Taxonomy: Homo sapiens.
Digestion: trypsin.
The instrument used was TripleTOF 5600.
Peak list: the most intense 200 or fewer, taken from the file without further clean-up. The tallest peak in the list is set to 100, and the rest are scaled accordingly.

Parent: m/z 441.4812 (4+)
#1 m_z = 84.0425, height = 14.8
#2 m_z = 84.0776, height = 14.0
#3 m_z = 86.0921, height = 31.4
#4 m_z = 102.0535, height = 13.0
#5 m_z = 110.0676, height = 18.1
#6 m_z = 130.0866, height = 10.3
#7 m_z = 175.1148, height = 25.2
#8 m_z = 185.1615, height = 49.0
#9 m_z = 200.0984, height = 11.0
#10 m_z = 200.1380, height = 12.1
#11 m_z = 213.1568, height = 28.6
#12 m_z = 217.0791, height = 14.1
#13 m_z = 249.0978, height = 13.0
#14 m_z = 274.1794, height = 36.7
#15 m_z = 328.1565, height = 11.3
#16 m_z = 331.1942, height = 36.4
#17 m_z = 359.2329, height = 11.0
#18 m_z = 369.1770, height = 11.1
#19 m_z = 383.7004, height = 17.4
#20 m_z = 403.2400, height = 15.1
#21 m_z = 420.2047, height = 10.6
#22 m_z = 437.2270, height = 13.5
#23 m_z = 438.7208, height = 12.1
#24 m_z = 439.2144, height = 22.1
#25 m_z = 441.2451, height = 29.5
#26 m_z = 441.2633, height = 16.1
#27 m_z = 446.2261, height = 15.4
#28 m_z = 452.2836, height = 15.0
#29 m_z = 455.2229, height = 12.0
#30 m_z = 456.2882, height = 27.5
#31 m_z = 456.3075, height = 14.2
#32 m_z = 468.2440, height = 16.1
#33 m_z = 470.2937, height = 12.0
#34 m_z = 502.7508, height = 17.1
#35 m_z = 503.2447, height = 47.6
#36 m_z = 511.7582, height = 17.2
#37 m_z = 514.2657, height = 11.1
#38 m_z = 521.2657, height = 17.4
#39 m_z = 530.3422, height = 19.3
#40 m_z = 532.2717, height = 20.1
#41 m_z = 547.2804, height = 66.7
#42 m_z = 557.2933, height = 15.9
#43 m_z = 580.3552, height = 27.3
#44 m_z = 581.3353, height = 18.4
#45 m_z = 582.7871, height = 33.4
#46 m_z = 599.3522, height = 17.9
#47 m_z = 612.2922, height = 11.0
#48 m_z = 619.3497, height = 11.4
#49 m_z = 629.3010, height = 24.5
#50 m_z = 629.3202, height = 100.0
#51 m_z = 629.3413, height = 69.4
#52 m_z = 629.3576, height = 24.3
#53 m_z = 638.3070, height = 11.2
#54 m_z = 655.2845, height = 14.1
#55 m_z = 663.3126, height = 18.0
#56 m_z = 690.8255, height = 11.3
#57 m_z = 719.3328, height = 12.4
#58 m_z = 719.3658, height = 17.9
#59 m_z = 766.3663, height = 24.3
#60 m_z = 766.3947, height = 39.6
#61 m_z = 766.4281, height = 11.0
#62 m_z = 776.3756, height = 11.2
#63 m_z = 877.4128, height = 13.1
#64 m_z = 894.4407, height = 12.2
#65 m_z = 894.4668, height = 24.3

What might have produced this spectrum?
VILGSEAAQQHPEEVR (99%)

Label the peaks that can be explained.
532.2717 -> y4; 629.3202 -> y5; 766.3947 -> y6; 383.7004 -> y6(2+); 894.4407 -> y7; 511.7582 -> y8(2+); 547.2804 -> y9(2+); 582.7871 -> y10(2+); 690.8255 -> y12(2+); 719.3328 -> y13(2+); 213.1568 -> b2; 470.2937 -> b5; 514.2657 -> y4-H2O; 612.2922 -> y5-NH3; 877.4128 -> y7-NH3; 438.7208 -> y7-H2O(2+); 439.2144 -> y7-NH3(2+); 502.7508 -> y8-H2O(2+); 503.2447 -> y8-NH3(2+); 638.3070 -> y11-H2O(2+); 452.2836 -> b5-H2O; 581.3353 -> b6-H2O; 185.1615 -> a2; 437.2270 -> parent-NH3(4+); 217.0791 -> int(SE); 102.0535 -> imm(E)

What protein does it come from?
Dipeptidyl peptidase 3 (DPP3, Q9NY33), residues 126 to 141.

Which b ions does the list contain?
b2 and b5.

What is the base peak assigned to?
For m/z 629.3202, the assignment is y5: the last 5 residues (PEEVR), charge 1+.